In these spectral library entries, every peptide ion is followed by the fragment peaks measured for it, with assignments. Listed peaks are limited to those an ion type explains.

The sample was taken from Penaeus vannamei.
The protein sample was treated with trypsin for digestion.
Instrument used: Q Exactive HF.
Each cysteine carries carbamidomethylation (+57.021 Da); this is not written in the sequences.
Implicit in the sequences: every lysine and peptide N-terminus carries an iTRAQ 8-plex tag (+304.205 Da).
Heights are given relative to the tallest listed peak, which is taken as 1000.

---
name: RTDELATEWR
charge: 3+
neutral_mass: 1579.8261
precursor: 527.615
peak_mz: [102.055, 158.092, 159.091, 175.119, 339.196, 344.171, 361.198, 403.717, 460.260, 495.778, 537.296, 546.301, 591.288, 610.823, 662.323, 775.409, 904.454]
int: [215, 170, 403, 649, 1000, 171, 956, 404, 247, 355, 287, 158, 188, 229, 270, 142, 192]
ann: ["imm(E)", "y1-NH3", "imm(W)", "y1", "b3++", "y2-NH3", "y2", "b4++", "b5++", "b6++", "b7-H2O++", "b7++", "y4", "b8++", "y5", "y6", "y7"]
Match confidence: 99%